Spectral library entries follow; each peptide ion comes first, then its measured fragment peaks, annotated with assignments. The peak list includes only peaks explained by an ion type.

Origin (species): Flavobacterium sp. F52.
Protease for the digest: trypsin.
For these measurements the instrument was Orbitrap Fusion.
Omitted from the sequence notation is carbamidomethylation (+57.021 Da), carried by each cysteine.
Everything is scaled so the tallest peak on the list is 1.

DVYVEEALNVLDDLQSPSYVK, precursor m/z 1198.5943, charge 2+
350.173; 0.05 [a3]
378.166; 0.12 [b3]
477.232; 0.26 [b4]
593.329; 0.88 [y5]
606.277; 0.11 [b5]
680.360; 1.00 [y6]
735.317; 0.30 [b6]
806.353; 0.50 [b7]
808.418; 0.22 [y7]
919.437; 0.36 [b8]
921.506; 0.06 [y8]
960.478; 0.06 [y17 2+]
1010.018; 0.05 [y18 2+]
1033.483; 0.16 [b9]
1132.553; 0.18 [b10]
1133.547; 0.24 [y10-H2O]
1134.514; 0.07 [y10-NH3]
1151.547; 0.11 [y10]
1152.556; 0.12 [y10 isotope]
1190.096; 0.14 [parent-NH3 2+]
1245.645; 0.06 [b11]
1264.647; 0.06 [y11]
1265.649; 0.06 [y11 isotope]
Confidence in the match: 99%

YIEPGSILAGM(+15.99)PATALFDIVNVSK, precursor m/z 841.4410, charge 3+
249.161; 0.37 [a2]
277.155; 0.35 [b2]
400.217; 0.70 [internal VNVS]
406.196; 0.57 [b3]
447.251; 0.41 [y4]
546.314; 0.26 [y5]
659.405; 0.21 [y6]
678.878; 0.28 [y13-H2O 2+]
687.881; 0.81 [y13 2+]
688.384; 0.88 [y13 2+ isotope]
760.380; 0.45 [b7]
774.432; 0.32 [y7]
873.473; 0.23 [b8]
921.500; 1.00 [y8]
944.508; 0.27 [b9]
1001.525; 0.31 [b10]
1034.589; 0.20 [y9]
1059.062; 0.49 [y21 2+]
1105.623; 0.25 [y10]
1148.555; 0.29 [b11]
1206.675; 0.33 [y11]
Confidence in the match: 99%

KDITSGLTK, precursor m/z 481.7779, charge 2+
226.121; 0.04 [b2-H2O]
244.130; 0.04 [b2]
248.161; 0.08 [y2]
357.211; 0.06 [b3]
417.732; 0.12 [y8 2+]
418.263; 0.08 [y4]
472.779; 0.04 [parent-H2O 2+]
473.264; 0.58 [parent-NH3 2+]
505.298; 0.21 [y5]
585.285; 0.11 [b6-NH3]
588.330; 0.06 [y6-H2O]
602.312; 0.10 [b6]
606.340; 0.32 [y6]
687.402; 0.11 [a7]
697.385; 0.04 [b7-H2O]
698.362; 0.04 [b7-NH3]
701.416; 0.04 [y7-H2O]
715.393; 0.18 [b7]
719.426; 0.55 [y7]
798.428; 0.07 [b8-H2O]
816.441; 0.08 [b8]
834.451; 1.00 [y8]
Confidence in the match: 99%

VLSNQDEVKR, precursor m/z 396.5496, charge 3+
286.187; 0.04 [y2-NH3]
303.213; 0.11 [y2]
315.169; 0.03 [y5-NH3 2+]
330.142; 0.04 [internal SNQ]
378.702; 0.11 [y6-H2O 2+]
379.197; 0.20 [y6-NH3 2+]
385.255; 0.03 [y3-NH3]
387.708; 0.08 [y6 2+]
402.280; 0.23 [y3]
436.217; 0.13 [y7-NH3 2+]
444.729; 0.26 [y7 2+]
445.167; 0.04 [internal SNQD]
479.239; 0.08 [y8-H2O 2+]
479.730; 0.30 [y8-NH3 2+]
488.244; 0.71 [y8 2+]
513.311; 0.12 [y4-H2O]
531.322; 0.51 [y4]
535.781; 0.06 [y9-H2O 2+]
536.273; 0.10 [y9-NH3 2+]
544.786; 0.28 [y9 2+]
628.338; 0.09 [y5-H2O]
646.348; 1.00 [y5]
756.394; 0.08 [y6-H2O]
757.380; 0.40 [y6-NH3]
774.406; 0.81 [y6]
871.424; 0.14 [y7-NH3]
888.450; 0.28 [y7]
957.472; 0.05 [y8-H2O]
958.452; 0.14 [y8-NH3]
975.481; 0.29 [y8]
Confidence in the match: 99%

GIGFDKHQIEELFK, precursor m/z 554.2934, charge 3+
378.195; 0.04 [b7 2+]
407.263; 0.07 [y3]
497.588; 0.05 [y12 3+]
522.277; 0.12 [y8 2+]
535.286; 0.05 [y13 3+]
536.309; 0.06 [y4]
548.284; 0.04 [parent-H2O 3+]
586.326; 0.13 [y9 2+]
627.802; 0.04 [b11 2+]
628.307; 0.04 [b11 2+ isotope]
643.834; 0.18 [y10 2+]
665.347; 0.16 [y5]
684.345; 0.04 [b12 2+]
717.372; 0.13 [y11 2+]
737.372; 0.11 [b7-H2O]
745.882; 1.00 [y12 2+]
755.382; 0.04 [b7]
778.433; 0.10 [y6]
906.493; 0.04 [y7]
1043.545; 0.09 [y8]
Confidence in the match: 99%

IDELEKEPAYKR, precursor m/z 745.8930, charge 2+
229.120; 0.10 [b2]
245.076; 0.07 [internal DE]
358.162; 0.60 [b3]
371.227; 0.07 [internal LEK]
466.286; 0.06 [y3]
471.241; 0.30 [b4]
487.201; 0.07 [internal DELE]
510.776; 0.18 [y8 2+]
567.321; 0.21 [y9 2+]
600.288; 0.11 [b5]
631.837; 0.78 [y10 2+]
634.366; 1.00 [y5]
689.353; 0.33 [y11 2+]
728.371; 0.25 [b6]
736.888; 0.29 [parent-H2O 2+]
737.388; 0.64 [parent-NH3 2+]
763.407; 0.73 [y6]
839.410; 0.07 [b7-H2O]
857.420; 0.53 [b7]
891.503; 0.47 [y7]
1020.552; 0.34 [y8]
Confidence in the match: 99%